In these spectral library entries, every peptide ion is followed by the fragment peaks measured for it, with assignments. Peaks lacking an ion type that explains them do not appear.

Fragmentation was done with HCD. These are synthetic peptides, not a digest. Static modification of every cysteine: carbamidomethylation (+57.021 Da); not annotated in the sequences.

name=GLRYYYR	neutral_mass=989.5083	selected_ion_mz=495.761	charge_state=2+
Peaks
112.0863=6 Imm-R-NH3
136.0749=10 Imm-Y
143.1179=38 a2
157.1080=3 y1-H2O
158.0926=16 y1-NH3
171.1132=21 b2
175.1190=59 y1
310.1862=10 b3-NH3
321.1550=16 y2-NH3
327.2125=18 b3
338.1815=9 y2
402.1953=14 y5-NH3++
408.7030=3 b6++
410.7098=7 y5++
458.7387=6 y6-NH3++
486.7583=20 parent-H2O++
487.2497=100 parent-NH3++
490.2760=6 b4
501.2481=19 y3
625.3458=6 a5
653.3410=31 b5
664.3094=56 y4
788.4081=18 a6
799.3879=3 b6-NH3
803.3823=38 y5-NH3
816.4050=61 b6
Estimated confidence: secure